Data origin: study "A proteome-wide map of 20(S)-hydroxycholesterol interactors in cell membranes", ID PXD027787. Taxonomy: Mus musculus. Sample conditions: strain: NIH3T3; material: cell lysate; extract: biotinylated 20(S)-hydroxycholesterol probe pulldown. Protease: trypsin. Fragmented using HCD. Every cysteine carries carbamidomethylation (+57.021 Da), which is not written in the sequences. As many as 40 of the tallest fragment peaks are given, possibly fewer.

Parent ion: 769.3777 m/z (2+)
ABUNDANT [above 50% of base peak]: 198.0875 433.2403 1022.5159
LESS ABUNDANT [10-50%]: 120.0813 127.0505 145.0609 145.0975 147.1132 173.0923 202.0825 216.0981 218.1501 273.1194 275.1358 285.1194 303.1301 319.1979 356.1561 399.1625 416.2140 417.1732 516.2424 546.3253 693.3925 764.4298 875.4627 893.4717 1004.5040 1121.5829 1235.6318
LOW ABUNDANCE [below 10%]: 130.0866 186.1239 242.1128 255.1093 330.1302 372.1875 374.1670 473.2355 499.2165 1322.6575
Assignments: {"120.0813": "imm F", "130.0866": "y1-NH3", "145.0609": "b1", "145.0975": "int(TA-CO)", "147.1132": "y1", "173.0923": "int(TA)", "198.0875": "b2-H2O", "202.0825": "int(SN)", "216.0981": "b2", "218.1501": "y2", "255.1093": "int(ASN-H2O)", "273.1194": "int(ASN)", "275.1358": "a3", "285.1194": "b3-H2O", "303.1301": "b3", "319.1979": "y3", "330.1302": "int(EEA)", "372.1875": "int(ASNV)", "399.1625": "b4-H2O", "416.2140": "y4-NH3", "417.1732": "b4", "433.2403": "y4", "499.2165": "b5-NH3", "516.2424": "b5", "546.3253": "y5", "693.3925": "y6", "764.4298": "y7", "875.4627": "y8-H2O", "893.4717": "y8", "1004.5040": "y9-H2O", "1022.5159": "y9", "1121.5829": "y10", "1235.6318": "y11", "1322.6575": "y12"}
Assignment: [Carbamyl]-TASNVEEAFINTAK
Match probability: 0.90
Calculated mass: 1536.7420 Da; Mass error: -0.8 ppm; Intensity explained: 92%; Protein match: Ras-related protein Rab-2A (Rab2a, P53994); Species: Mus musculus; Order taken from the database: none